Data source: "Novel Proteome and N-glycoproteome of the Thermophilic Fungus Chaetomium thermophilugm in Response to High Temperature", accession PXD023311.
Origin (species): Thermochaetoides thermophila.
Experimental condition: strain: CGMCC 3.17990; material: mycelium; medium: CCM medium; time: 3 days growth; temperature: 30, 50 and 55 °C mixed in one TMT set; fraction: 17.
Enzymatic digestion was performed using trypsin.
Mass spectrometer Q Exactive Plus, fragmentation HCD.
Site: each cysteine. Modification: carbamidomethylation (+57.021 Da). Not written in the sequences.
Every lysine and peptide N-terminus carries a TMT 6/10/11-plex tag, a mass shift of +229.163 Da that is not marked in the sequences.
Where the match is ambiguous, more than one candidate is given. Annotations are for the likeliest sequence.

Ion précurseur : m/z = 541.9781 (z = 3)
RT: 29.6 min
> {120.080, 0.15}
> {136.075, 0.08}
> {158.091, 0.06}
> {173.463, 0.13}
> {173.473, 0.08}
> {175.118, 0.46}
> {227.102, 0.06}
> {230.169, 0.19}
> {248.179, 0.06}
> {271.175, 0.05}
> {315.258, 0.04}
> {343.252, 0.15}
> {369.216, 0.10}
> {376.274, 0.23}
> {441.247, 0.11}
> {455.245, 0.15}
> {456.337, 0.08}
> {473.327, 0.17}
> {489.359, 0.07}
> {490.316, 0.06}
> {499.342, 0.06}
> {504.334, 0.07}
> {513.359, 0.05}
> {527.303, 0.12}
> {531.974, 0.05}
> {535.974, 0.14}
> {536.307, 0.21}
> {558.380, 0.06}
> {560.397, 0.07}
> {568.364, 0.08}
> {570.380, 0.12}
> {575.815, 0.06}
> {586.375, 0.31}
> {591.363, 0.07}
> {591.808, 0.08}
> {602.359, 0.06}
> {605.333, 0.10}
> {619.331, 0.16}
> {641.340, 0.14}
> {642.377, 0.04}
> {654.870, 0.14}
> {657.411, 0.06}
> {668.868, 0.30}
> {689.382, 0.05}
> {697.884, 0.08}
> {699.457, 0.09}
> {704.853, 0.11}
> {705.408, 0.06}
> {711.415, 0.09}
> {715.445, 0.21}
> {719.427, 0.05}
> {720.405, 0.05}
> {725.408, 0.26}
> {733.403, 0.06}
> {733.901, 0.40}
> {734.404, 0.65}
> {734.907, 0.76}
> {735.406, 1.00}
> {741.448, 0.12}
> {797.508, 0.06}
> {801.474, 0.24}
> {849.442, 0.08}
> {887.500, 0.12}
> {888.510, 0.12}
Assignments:
  175.118 y1+
  602.359 y5+
  715.445 y6+
  641.340 y11++
  343.252 b1+
  456.337 b2+
  570.380 b3+
  657.411 b4+
  158.091 y1-NH3+
  271.175 y2-NH3+
  849.442 y7-NH3+
  315.258 a1+
  535.974 precursor-H2O+++
  536.307 precursor-NH3+++
  230.169 whole tag
Sequence: LINSTEIQSVLR and a sodium ion in place of a proton (+21.982 Da), position not fixed by the fragments (probable, 90%)
From protein: 60S ribosomal protein L4-like protein (CTHT_0061540, G0SFC3) | Species: Chaetomium thermophilum | Observed mass: 1622.912 Da